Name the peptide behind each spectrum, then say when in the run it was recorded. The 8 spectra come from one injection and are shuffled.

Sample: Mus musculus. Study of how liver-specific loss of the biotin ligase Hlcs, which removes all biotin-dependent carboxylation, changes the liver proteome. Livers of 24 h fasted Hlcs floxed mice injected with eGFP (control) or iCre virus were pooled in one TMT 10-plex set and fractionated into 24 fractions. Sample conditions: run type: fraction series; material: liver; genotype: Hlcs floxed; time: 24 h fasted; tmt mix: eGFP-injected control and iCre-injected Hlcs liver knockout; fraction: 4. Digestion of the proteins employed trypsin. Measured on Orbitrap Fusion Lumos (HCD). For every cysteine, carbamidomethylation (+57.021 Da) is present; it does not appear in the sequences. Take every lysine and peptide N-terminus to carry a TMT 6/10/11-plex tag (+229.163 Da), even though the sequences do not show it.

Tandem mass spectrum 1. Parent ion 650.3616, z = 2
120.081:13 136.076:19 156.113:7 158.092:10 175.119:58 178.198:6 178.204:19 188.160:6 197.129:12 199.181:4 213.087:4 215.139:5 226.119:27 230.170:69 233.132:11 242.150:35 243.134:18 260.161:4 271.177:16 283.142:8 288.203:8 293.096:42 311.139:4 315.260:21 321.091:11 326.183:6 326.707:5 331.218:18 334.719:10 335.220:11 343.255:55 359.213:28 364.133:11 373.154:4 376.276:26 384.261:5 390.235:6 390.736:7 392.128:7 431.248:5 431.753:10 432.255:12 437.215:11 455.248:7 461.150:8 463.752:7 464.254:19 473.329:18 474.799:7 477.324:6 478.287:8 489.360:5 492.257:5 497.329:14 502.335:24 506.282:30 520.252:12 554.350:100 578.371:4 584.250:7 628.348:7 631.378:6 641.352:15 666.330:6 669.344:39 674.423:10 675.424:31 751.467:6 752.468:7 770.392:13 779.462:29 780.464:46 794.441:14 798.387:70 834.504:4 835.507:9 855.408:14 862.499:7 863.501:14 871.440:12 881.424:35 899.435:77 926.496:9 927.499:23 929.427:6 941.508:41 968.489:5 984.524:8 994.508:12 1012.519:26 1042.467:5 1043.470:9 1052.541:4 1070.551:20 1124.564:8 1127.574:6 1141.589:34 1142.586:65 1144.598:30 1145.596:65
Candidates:
  EFYETLLR (confidence 99%)
Peak labels: 120.081 immonium F, 136.076 immonium Y, 158.092 y1-NH3, 175.119 y1, 230.170 tag ion, 271.177 y2-NH3, 288.203 y2, 331.218 a1, 359.213 b1, 384.261 y3-NH3, 478.287 a2, 502.335 y4, 506.282 b2, 631.378 y5, 641.352 p-H2O²⁺, 669.344 b3, 770.392 a4, 794.441 y6, 798.387 b4, 871.440 a5, 881.424 b5-H2O, 899.435 b5, 941.508 y7, 984.524 a6, 994.508 b6-H2O, 1012.519 b6
Elution time: 62.9 minutes

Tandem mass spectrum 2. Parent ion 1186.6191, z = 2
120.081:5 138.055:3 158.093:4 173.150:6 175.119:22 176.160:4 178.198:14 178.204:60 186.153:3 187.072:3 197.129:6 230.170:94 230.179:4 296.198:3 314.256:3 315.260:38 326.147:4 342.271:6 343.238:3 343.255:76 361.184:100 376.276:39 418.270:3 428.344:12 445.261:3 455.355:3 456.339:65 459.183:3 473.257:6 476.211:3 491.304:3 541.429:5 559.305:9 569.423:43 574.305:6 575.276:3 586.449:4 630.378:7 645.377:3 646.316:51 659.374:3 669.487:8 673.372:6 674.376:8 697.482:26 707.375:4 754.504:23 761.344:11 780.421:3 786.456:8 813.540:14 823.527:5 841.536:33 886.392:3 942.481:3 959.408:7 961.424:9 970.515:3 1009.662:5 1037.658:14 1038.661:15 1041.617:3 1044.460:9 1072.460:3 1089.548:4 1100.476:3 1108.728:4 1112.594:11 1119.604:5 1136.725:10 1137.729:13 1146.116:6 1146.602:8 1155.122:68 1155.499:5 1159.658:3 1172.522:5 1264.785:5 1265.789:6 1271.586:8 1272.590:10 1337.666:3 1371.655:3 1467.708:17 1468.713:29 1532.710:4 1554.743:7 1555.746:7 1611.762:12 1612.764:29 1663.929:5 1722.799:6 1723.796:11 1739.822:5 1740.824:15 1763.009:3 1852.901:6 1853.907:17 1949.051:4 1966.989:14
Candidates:
  IILQGSPVVQM(+15.99)AEDAVDGER (confidence 99%)
Peak labels: 158.093 y1-NH3, 175.119 y1, 187.072 internal DA, 197.129 internal PV, 230.170 tag ion, 296.198 internal PVV, 315.260 a1, 343.255 b1, 361.184 y3, 428.344 a2, 456.339 b2, 459.183 y4-NH3, 476.211 y4, 541.429 a3, 569.423 b3, 575.276 y5, 646.316 y6, 669.487 a4, 697.482 b4, 754.504 b5, 761.344 y7, 813.540 a6, 823.527 b6-H2O, 841.536 b6, 961.424 y9, 1009.662 a8, 1037.658 b8, 1038.661 b8 13C, 1044.460 y10-CH4SO, 1108.728 a9, 1136.725 b9, 1137.729 b9 13C, 1172.522 y11-CH4SO, 1264.785 b10, 1265.789 b10 13C, 1271.586 y12-CH4SO, 1272.590 y12-CH4SO 13C, 1467.708 y14-CH4SO, 1468.713 y14-CH4SO 13C, 1554.743 y15-CH4SO, 1555.746 y15-CH4SO 13C, 1611.762 y16-CH4SO, 1739.822 y17-CH4SO, 1852.901 y18-CH4SO
Elution time: 68.4 minutes

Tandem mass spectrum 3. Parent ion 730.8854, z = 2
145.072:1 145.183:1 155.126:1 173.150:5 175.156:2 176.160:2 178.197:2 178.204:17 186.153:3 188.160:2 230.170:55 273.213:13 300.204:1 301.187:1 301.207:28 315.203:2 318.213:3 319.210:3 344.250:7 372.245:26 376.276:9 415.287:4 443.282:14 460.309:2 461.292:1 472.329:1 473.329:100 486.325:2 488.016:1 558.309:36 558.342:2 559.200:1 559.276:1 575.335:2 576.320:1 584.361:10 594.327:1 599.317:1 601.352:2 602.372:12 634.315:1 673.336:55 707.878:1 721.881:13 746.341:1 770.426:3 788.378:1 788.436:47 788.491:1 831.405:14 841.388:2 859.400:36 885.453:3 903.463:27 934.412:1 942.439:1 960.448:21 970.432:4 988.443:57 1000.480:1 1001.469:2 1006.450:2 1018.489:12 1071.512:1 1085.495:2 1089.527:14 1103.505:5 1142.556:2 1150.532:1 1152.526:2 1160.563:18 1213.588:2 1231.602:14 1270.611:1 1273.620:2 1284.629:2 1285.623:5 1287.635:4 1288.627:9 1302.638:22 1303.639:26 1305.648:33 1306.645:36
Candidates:
  AAADDGEEPK (confidence 99%)
Peak labels: 230.170 tag ion, 273.213 a1, 301.207 b1, 344.250 a2, 372.245 b2, 376.276 y1, 415.287 a3, 443.282 b3, 473.329 y2, 558.309 b4, 584.361 y3-H2O, 602.372 y3, 673.336 b5, 721.881 p-H2O²⁺, 770.426 y5-H2O, 788.436 y5, 831.405 a7, 841.388 b7-H2O, 859.400 b7, 885.453 y6-H2O, 903.463 y6, 960.448 a8, 970.432 b8-H2O, 988.443 b8, 1000.480 y7-H2O, 1001.469 y7-NH3, 1018.489 y7, 1071.512 y8-H2O, 1085.495 b9, 1089.527 y8, 1142.556 y9-H2O, 1160.563 y9
Elution time: 25.2 minutes

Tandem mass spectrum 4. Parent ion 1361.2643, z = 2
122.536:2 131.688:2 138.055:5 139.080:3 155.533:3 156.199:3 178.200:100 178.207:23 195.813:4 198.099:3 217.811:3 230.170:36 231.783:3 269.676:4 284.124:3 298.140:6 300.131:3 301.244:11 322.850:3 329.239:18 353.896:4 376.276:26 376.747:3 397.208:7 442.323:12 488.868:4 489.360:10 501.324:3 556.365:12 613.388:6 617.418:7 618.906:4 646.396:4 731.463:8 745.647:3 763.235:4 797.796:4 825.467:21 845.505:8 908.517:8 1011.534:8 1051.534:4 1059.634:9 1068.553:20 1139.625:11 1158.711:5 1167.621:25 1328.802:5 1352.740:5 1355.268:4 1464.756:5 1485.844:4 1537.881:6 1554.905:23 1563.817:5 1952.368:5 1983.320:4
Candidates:
  VLNGPDGEGVPEAVVTLNNQIK (confidence 99%)
Peak labels: 230.170 tag ion, 298.140 internal PEA, 301.244 a1, 329.239 b1, 376.276 y1, 397.208 internal VPEA, 442.323 b2, 489.360 y2, 556.365 b3, 613.388 b4, 617.418 y3, 731.463 y4, 825.467 b6, 845.505 y5, 1011.534 b8, 1051.534 b9-NH3, 1059.634 y7, 1068.553 b9, 1139.625 a10, 1158.711 y8, 1167.621 b10, 1328.802 y10, 1352.740 p-NH3²⁺, 1464.756 b13, 1537.881 y12-NH3, 1554.905 y12, 1563.817 b14
Elution time: 66.2 minutes

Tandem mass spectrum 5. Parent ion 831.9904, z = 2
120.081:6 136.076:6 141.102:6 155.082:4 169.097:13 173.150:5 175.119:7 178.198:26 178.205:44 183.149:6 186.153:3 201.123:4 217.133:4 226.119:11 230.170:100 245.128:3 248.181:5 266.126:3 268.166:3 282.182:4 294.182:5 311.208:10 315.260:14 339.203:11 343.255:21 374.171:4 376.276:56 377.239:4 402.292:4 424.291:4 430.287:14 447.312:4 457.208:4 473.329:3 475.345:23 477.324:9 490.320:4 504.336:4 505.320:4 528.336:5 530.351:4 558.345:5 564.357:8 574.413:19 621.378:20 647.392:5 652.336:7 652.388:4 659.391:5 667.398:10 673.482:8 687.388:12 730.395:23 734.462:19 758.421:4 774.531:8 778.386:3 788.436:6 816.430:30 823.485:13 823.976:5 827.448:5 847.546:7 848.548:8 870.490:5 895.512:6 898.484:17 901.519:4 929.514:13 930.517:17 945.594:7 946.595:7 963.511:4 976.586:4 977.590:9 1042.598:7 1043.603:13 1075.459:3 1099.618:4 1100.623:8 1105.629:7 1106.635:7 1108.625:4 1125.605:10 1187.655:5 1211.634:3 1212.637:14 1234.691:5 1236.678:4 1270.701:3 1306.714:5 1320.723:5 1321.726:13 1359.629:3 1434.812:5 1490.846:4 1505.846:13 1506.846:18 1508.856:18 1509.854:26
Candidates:
  LSQEEILGSTK (confidence 99%)
Peak labels: 230.170 tag ion, 315.260 a1, 343.255 b1, 376.276 y1, 402.292 a2, 430.287 b2, 477.324 y2, 530.351 a3, 558.345 b3, 564.357 y3, 621.378 y4, 659.391 a4, 687.388 b4, 734.462 y5, 788.436 a5, 816.430 b5, 847.546 y6, 901.519 a6, 929.514 b6, 976.586 y7, 1042.598 b7, 1099.618 b8, 1105.629 y8, 1106.635 y8 13C, 1320.723 y10
Another precursor seems to contribute: LGQSDPAPLQHQVDIYQK [z=3] - 504.336 y2, 528.336 b3, 667.398 y3, 730.395 b5, 827.448 b6, 895.512 y5, 898.484 b7, 1108.625 b9, 1236.678 b10
Elution time: 55.9 minutes

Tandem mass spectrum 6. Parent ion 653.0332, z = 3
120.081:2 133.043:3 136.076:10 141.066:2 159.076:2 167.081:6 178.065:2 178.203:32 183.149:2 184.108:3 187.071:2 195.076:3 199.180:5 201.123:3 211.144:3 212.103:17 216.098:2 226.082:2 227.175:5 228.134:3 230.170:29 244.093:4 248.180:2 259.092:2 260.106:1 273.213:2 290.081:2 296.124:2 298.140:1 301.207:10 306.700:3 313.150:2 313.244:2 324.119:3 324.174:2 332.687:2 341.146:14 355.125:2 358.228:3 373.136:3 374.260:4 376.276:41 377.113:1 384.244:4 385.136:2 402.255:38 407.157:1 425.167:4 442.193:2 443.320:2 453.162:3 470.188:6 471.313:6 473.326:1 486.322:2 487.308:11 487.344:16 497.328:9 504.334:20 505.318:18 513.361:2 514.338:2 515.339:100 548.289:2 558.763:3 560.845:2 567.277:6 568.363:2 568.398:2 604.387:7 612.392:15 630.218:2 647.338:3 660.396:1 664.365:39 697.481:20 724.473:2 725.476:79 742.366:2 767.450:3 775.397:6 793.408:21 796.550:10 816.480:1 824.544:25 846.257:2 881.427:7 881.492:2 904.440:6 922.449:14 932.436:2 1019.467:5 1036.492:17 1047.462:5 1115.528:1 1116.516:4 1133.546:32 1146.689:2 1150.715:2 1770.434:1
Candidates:
  ATIPLVPNEECQK (confidence 99%)
Peak labels: 133.043 immonium C(cam), 183.149 internal IP-CO, 184.108 internal PN-CO, 211.144 internal IP, 212.103 internal PN, 216.098 internal NE-CO, 226.082 internal NE-H2O, 230.170 tag ion, 244.093 internal NE, 259.092 internal EE, 273.213 a1, 290.081 internal EC, 301.207 b1, 324.174 y3-NH3²⁺, 332.687 y3²⁺, 341.146 internal PNE, 355.125 internal NEE-H2O, 373.136 internal NEE, 374.260 a2, 376.276 y1, 384.244 b2-H2O, 402.255 b2, 470.188 internal PNEE, 486.322 y2-H2O, 487.308 y2-NH3, 487.344 a3, 497.328 b3-H2O, 504.334 y2, 515.339 b3, 558.763 y7-NH3²⁺, 567.277 y7²⁺, 612.392 b4, 630.218 internal PNEEC, 647.338 y3-NH3, 664.365 y3, 697.481 a5, 725.476 b5, 775.397 y4-H2O, 793.408 y4, 796.550 a6, 824.544 b6, 904.440 y5-H2O, 922.449 y5, 1019.467 y6-NH3, 1036.492 y6, 1115.528 y7-H2O, 1116.516 y7-NH3, 1133.546 y7
Elution time: 56.4 minutes

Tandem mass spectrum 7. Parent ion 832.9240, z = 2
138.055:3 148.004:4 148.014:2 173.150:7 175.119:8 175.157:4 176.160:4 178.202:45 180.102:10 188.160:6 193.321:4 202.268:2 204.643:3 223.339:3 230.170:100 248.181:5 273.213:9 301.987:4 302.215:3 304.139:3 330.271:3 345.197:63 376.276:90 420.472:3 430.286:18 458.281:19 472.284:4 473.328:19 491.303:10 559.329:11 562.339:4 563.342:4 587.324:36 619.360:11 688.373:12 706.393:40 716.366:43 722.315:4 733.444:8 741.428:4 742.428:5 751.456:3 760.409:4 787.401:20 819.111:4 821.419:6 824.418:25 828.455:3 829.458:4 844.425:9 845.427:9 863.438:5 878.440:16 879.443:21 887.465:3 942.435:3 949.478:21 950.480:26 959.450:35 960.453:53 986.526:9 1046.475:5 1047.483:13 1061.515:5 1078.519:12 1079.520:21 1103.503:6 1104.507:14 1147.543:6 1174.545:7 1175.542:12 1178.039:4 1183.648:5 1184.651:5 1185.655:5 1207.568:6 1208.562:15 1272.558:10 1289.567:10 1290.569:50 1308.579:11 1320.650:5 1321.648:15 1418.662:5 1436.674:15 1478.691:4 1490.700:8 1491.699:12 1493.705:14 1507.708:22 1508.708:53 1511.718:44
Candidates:
  DLEEAGDSGADK (confidence 99%)
Peak labels: 230.170 tag ion, 345.197 b1, 376.276 y1, 430.286 a2, 458.281 b2, 491.303 y2, 559.329 a3, 562.339 y3, 587.324 b3, 619.360 y4, 688.373 a4, 706.393 y5, 716.366 b4, 787.401 b5, 821.419 y6, 844.425 b6, 845.427 b6 13C, 878.440 y7, 949.478 y8, 950.480 y8 13C, 959.450 b7, 1046.475 b8, 1078.519 y9, 1103.503 b9, 1174.545 b10, 1207.568 y10, 1289.567 b11, 1320.650 y11
Elution time: 37.7 minutes

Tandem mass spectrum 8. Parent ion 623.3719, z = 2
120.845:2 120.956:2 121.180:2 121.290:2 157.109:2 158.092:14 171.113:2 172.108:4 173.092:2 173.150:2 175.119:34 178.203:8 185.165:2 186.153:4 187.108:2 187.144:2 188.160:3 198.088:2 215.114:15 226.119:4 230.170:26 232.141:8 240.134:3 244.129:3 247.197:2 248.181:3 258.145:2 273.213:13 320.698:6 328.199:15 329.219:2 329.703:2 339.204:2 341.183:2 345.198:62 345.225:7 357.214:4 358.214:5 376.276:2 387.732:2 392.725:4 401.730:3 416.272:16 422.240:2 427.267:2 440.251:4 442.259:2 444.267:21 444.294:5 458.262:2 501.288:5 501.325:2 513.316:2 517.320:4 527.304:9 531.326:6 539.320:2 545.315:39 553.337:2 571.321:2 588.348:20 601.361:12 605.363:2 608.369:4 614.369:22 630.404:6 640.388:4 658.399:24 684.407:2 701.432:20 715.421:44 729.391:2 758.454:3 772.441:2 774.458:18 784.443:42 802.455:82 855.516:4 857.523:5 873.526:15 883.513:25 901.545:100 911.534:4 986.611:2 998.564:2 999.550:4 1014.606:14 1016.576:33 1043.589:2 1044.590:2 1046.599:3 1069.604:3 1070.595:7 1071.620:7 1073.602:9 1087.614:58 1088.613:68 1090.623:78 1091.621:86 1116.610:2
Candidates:
  DVTLGSVLGR (confidence 99%)
Peak labels: 157.109 y1-H2O, 158.092 y1-NH3, 171.113 internal LG, 175.119 y1, 187.108 internal SV, 215.114 y2-NH3, 226.119 internal GSV-H2O, 230.170 tag ion, 232.141 y2, 240.134 internal LGS-H2O, 244.129 internal GSV, 258.145 internal LGS, 328.199 y3-NH3, 345.198 b1, 345.225 y3, 357.214 internal LGSV, 416.272 a2, 427.267 y4-NH3, 444.267 b2, 444.294 y4, 513.316 y5-H2O, 517.320 a3, 527.304 b3-H2O, 531.326 y5, 545.315 b3, 571.321 y6-NH3, 588.348 y6, 614.369 p-H2O²⁺, 630.404 a4, 640.388 b4-H2O, 658.399 b4, 684.407 y7-NH3, 701.432 y7, 715.421 b5, 774.458 a6, 784.443 b6-H2O, 802.455 b6, 883.513 b7-H2O, 901.545 y9, 986.611 a8, 1014.606 b8, 1071.620 b9
Elution time: 59.5 minutes